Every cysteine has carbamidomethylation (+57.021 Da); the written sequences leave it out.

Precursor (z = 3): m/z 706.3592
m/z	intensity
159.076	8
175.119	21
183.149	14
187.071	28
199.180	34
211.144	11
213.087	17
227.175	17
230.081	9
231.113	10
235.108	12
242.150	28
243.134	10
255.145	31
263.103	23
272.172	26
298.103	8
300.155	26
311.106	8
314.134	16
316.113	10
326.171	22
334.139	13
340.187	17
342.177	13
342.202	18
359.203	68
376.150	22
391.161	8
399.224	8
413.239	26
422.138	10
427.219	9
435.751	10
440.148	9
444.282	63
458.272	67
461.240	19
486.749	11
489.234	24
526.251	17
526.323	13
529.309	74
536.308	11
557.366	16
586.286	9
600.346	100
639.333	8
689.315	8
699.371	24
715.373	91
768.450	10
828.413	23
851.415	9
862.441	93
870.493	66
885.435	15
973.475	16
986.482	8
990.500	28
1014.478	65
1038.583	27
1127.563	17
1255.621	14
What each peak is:
- y1, 175.119
- y2, 272.172
- y3, 359.203
- y4, 458.272
- y5, 529.309
- y6, 600.346
- y7, 715.373
- y8, 862.441
- y9, 990.500
- b3, 376.150
- b4, 489.234
- b5, 586.286
- b6, 699.371
- b7, 828.413
- b8, 885.435
- b9, 1014.478
- b10, 1127.563
- b11, 1255.621
- y2-NH3, 255.145
- y3-NH3, 342.177
- y9-NH3, 973.475
- y9-H2O 2+, 486.749
- a4, 461.240
- a9, 986.482
- EG-CO internal, 159.076
- LP-CO internal, 183.149
- EG internal, 187.071
- LP internal, 211.144
- PD internal, 213.087
- FD-CO internal, 235.108
- LQ internal, 242.150
- IE internal, 243.134
- FD internal, 263.103
- EGE-H2O internal, 298.103
- IEG internal, 300.155
- EGE internal, 316.113
- PDL internal, 326.171
- FDA internal, 334.139
- PIE internal, 340.187
- QFD internal, 391.161
- PIEGE internal, 526.251
- PDLPI internal, 536.308
- PIEGEL internal, 639.333
Leading candidate: YPDLPIEGELQFDAAVSPR (98%)
Modified residues: none
Calculated mass: 2116.0477 Da
Matched intensity: 75%
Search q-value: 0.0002
Protein: Phosphate acetyltransferase (pta, C7GFE6)
Protein positions: 252-270
Taxon: Roseburia intestinalis
Precursor neutral mass: 2116.056 Da
Order not fixed by the main ion series: Y1-D3

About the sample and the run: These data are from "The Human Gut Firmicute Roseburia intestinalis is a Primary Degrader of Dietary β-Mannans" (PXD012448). The sample was sourced from Roseburia intestinalis L1-82. Experimental condition: strain: L1-82; genome: PRJNA30005; medium: YCFA with 0.5% acetylated galactoglucomannan; time: mid-exponential phase. Digestion: trypsin. MS instrument: Q Exactive | fragmentation: HCD.